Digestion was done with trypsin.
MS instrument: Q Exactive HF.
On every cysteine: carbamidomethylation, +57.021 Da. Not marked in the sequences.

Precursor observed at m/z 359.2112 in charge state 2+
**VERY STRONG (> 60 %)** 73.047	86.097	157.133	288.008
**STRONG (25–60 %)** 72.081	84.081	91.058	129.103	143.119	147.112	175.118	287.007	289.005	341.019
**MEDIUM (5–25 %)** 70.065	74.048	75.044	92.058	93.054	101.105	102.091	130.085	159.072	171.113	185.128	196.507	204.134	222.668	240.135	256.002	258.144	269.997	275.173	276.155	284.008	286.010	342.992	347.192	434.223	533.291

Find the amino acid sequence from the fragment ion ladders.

At charge 2+, a precursor m/z of 359.2112 gives a neutral mass of 716.408 Da.

y ions: C-terminus first, starting mass water plus a proton (19.018):
y1 147.112: +128.094 = K
y2 276.155: +129.043 = E
y3 347.192: +71.037 = A
y4 434.223: +87.031 = S
y5 533.291: +99.068 = V
Mass difference, last y ion to MH+: 184.12 = a gap consistent with A + L/I

What the steps support is [184.12 Da]VSAEK; they leave the rest open.

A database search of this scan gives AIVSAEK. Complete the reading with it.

184.12 = AI (calculated 184.121)
The whole peptide comes to 716.407 Da, against 716.408 measured.

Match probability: 99%
Annotation:
Imm-V	72.081
Imm-K-NH3	84.081
Imm-L/I	86.097
y1-H2O	129.103
y1-NH3	130.085
y1	147.112
a2	157.133
b2	185.128
y2-H2O	258.144
y2	276.155
y3	347.192
y4	434.223
y5	533.291